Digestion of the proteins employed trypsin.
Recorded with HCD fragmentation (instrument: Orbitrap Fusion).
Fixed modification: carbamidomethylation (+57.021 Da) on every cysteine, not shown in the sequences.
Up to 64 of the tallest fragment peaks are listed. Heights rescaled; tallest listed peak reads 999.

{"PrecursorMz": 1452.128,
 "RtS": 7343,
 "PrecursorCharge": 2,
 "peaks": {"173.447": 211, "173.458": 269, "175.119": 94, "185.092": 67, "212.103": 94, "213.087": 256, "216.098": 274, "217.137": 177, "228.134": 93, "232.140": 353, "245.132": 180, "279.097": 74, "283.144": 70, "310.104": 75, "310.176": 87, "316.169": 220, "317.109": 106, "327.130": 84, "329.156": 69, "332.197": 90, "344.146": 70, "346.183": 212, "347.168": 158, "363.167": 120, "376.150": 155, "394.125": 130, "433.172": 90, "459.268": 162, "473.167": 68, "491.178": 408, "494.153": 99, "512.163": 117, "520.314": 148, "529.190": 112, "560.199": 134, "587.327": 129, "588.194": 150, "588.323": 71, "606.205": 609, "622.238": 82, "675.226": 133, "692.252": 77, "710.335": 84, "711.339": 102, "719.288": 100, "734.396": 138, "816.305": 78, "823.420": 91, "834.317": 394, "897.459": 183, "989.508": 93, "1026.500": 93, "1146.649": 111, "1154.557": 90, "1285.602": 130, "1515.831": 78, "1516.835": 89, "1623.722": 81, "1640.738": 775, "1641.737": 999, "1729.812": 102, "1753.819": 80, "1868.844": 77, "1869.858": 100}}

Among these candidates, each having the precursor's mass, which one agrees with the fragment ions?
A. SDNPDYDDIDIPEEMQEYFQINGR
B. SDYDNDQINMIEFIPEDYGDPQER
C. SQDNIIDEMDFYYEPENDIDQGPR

Best fit: A

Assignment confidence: 99%
Fragment annotation: [(175.119, "y1"), (232.140, "y2"), (346.183, "y3"), (459.268, "y4"), (587.327, "y5"), (734.396, "y6"), (897.459, "y7"), (1026.500, "y8"), (1154.557, "y9"), (1285.602, "y10"), (1640.738, "y13"), (1753.819, "y14"), (1868.844, "y15"), (317.109, "b3"), (529.190, "b5"), (692.252, "b6"), (329.156, "y3-NH3"), (1623.722, "y13-NH3"), (512.163, "b5-NH3"), (675.226, "b6-NH3"), (327.130, "int DNP"), (344.146, "int DDI"), (376.150, "int PDY"), (394.125, "int DYD"), (491.178, "int PDYD"), (606.205, "int PDYDD"), (719.288, "int PDYDDI"), (1641.737, "y13 iso1"), (1869.858, "y15 iso1")]